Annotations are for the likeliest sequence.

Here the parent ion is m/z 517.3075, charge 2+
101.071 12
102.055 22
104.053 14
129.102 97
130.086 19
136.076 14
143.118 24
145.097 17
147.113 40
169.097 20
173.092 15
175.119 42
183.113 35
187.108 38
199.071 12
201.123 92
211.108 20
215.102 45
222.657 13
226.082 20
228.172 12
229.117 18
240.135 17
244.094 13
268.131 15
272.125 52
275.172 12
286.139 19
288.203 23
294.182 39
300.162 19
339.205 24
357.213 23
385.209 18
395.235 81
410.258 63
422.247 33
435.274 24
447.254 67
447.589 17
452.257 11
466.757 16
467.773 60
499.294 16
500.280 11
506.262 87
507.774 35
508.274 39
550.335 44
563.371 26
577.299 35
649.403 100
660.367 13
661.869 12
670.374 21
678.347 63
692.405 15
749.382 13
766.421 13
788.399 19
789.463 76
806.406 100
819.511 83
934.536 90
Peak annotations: immonium Q at 101.071, y1-H2O at 129.102, y1-NH3 at 130.086, y1 at 147.113, a2 at 187.108, b2 at 215.102, b3 at 272.125, y2 at 275.172, internal DGI at 286.139, a4 at 357.213, b4 at 385.209, y7^2+ at 410.258, y8^2+ at 467.773, y4 at 550.335, y5 at 649.403, y7 at 819.511, y8 at 934.536
Top hit: VDGIVKFQK
Confidence: 99%
Share of listed intensity explained: 37%
Bond coverage: 7 of 8
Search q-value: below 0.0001
Neutral mass: 1032.600 Da
Stretches of unproven order: K6-F7

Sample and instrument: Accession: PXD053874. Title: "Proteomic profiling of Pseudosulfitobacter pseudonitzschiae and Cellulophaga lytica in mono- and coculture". Species in the dataset: Cellulophaga lytica and Pseudosulfitobacter pseudonitzschiae. Recorded for this sample: material: cells from agar colonies; medium: RMAR agar (1.2% agar). Digestion enzyme: trypsin. Instrument: Orbitrap Exploris 480 (fragmentation by HCD).